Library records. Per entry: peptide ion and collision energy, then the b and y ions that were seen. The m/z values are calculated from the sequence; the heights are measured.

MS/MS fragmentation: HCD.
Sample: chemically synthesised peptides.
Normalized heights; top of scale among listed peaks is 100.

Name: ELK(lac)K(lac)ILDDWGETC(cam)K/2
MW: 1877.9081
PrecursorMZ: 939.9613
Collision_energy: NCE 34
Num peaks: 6
147.113 47 y1
243.134 23 b2
443.250 100 b3
594.255 25 y5
643.366 22 b4
756.450 10 b5

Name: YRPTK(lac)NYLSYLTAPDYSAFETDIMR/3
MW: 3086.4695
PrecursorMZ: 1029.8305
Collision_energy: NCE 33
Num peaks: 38
175.119 9 y1
306.159 4 y2
320.172 7 b2
416.719 3 b6++
417.224 1 b3
419.243 17 y3
498.251 11 b7++
518.272 2 b4
534.270 3 y4
554.793 6 b8++
598.309 9 b9++
635.318 11 y5
679.841 6 b10++
718.388 5 b5
722.824 9 y12++
736.383 3 b11++
758.343 2 y13++
764.361 12 y6
786.906 3 b12++
822.425 2 b13++
832.431 10 b6
911.429 22 y7
982.466 17 y8
995.495 11 b7
1053.513 2 b17++
1069.498 25 y9
1108.579 20 b8
1195.611 22 b9
1232.562 29 y10
1347.589 12 y11
1358.674 19 b10
1444.641 100 y12
1471.758 6 b11
1515.678 14 y13
1572.806 6 b12
1616.726 10 y14
1643.843 14 b13
1729.810 3 y15

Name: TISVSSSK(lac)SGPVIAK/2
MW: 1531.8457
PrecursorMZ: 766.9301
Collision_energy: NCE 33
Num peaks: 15
147.113 31 y1
215.139 54 b2
218.150 28 y2
302.171 29 b3
331.234 19 y3
479.782 3 y9++
527.355 16 y5
584.377 32 y6
671.409 43 y7
871.525 21 y8
958.557 30 y9
1045.589 36 y10
1132.621 100 y11
1231.689 16 y12
1318.721 59 y13

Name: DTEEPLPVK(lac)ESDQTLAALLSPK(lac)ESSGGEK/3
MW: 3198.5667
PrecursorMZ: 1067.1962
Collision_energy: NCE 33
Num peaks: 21
147.113 7 y1
217.082 9 b2
346.124 16 b3
390.198 8 y4
475.167 24 b4
477.230 11 y5
495.741 18 y9++
564.262 21 y6
572.220 9 b5
685.304 30 b6
693.305 16 y7
881.425 7 b8
893.421 6 y8
990.474 96 y9
1077.506 100 y10
1081.541 6 b9
1190.590 43 y11
1303.674 15 y12
1363.211 7 y25++
1374.711 21 y13
1445.748 12 y14

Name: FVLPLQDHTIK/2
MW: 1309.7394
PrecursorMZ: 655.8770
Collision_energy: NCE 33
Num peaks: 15
147.113 15 y1
247.144 100 b2
260.197 5 y2
360.228 5 b3
361.245 3 y3
427.740 2 y7++
476.267 57 y8++
498.303 16 y4
532.809 17 y9++
613.330 9 y5
741.389 18 y6
854.473 17 y7
950.509 2 b8
951.526 99 y8
1064.610 25 y9

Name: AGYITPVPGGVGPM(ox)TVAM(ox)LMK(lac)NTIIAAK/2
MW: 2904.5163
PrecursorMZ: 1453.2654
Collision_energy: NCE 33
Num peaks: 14
147.113 25 y1
218.150 31 y2
289.187 62 y3
292.129 100 b3
402.271 57 y4
405.213 25 b4
506.261 71 b5
603.314 28 b6
616.403 13 y6
702.382 56 b7
730.446 13 y7
930.562 16 y8
1102.578 62 y21++
1321.722 17 y11

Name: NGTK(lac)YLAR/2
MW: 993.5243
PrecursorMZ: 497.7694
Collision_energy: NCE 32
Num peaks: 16
172.072 19 b2
175.119 34 y1
246.156 36 y2
261.655 1 y4++
273.119 8 b3
359.240 38 y3
361.713 10 y5++
412.237 8 y6++
440.748 3 y7++
473.235 1 b4
522.303 100 y4
722.420 59 y5
749.383 1 b6
820.420 1 b7
823.467 20 y6
880.489 9 y7

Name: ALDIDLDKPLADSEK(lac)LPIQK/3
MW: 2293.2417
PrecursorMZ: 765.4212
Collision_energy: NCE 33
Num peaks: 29
147.113 13 y1
185.128 40 b2
275.171 21 y2
300.155 78 b3
388.255 7 y3
413.239 5 b4
485.308 100 y4
528.266 7 b5
598.392 25 y5
641.350 3 b6
705.896 7 y12++
756.377 3 b7
769.943 9 y13++
798.508 15 y6
827.457 5 y14++
883.999 7 y15++
927.551 5 y7
941.512 18 y16++
981.525 5 b9
998.054 6 y17++
1014.583 14 y8
1055.568 16 y18++
1129.610 11 y9
1200.647 13 y10
1280.673 3 b12
1313.731 4 y11
1410.784 47 y12
1496.748 5 b14
1653.906 2 y14

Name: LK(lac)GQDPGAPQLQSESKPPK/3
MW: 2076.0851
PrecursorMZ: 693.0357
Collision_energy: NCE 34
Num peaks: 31
147.113 11 y1
171.113 3 y3++
244.166 25 y2
314.207 40 b2
341.218 100 y3
356.187 5 b6++
371.229 8 b3
384.698 4 b7++
420.217 4 b8++
469.313 4 y4
499.287 6 b4
507.285 4 y9++
556.345 10 y5
571.314 5 y10++
614.314 23 b5
619.841 48 y11++
655.359 7 y12++
685.388 5 y6
732.396 59 y14++
768.389 18 b7
772.420 31 y7
789.910 5 y15++
839.426 50 b8
882.450 18 y17++
900.479 26 y8
1013.563 23 y9
1064.537 6 b10
1141.621 6 y10
1238.674 57 y11
1366.733 4 y13
1463.785 8 y14

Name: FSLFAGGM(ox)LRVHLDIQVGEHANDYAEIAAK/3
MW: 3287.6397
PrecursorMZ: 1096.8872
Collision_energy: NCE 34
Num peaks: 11
147.113 13 y1
235.108 100 b2
289.187 8 y3
402.271 15 y4
531.314 11 y5
602.351 9 y6
808.389 35 y15++
940.460 10 b9
1065.521 16 y10
1097.050 35 y20++
1728.855 8 y16